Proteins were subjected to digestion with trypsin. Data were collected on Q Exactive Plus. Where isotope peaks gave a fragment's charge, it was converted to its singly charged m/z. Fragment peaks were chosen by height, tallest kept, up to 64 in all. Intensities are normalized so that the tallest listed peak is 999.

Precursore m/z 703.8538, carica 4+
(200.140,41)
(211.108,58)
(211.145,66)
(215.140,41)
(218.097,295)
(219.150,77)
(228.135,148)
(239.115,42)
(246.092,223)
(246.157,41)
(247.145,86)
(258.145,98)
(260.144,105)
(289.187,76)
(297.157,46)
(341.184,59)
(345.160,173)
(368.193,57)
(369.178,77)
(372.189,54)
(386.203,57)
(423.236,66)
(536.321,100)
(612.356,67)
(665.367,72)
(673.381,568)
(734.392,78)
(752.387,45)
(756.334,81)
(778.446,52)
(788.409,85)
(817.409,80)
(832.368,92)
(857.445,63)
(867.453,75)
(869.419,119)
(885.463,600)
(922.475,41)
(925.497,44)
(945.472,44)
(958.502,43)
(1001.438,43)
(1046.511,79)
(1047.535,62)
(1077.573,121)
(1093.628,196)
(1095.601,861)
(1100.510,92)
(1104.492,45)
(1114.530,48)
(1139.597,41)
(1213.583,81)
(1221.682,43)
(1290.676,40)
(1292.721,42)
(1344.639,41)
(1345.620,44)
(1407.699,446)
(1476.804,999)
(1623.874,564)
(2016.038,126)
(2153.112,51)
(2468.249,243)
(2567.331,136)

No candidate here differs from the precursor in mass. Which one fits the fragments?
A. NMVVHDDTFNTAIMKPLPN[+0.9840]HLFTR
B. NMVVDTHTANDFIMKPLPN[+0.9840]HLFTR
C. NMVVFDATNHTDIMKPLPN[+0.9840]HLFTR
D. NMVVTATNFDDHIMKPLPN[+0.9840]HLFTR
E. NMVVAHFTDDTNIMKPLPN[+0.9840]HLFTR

Answer: B (NMVVDTHTANDFIMKPLPN[+0.9840]HLFTR). A count of matched b and y ions gives 11 for A, 14 for B, 11 for C, 11 for D and 11 for E.

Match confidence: 99%
Peak labels:
* 211.15 = int PL
* 218.10 = a2+
* 239.12 = int TH
* 246.09 = b2+
* 260.14 = int MK
* 345.16 = b3+
* 423.24 = y3+
* 536.32 = y4+
* 612.36 = y10++
* 673.38 = y5+
* 788.41 = y6+
* 867.45 = y7-H2O+
* 885.46 = y7+
* 922.48 = y15++
* 1095.60 = y9+
* 2016.04 = y17+
* 2153.11 = y18+
* 2468.25 = y21+
* 2567.33 = y22+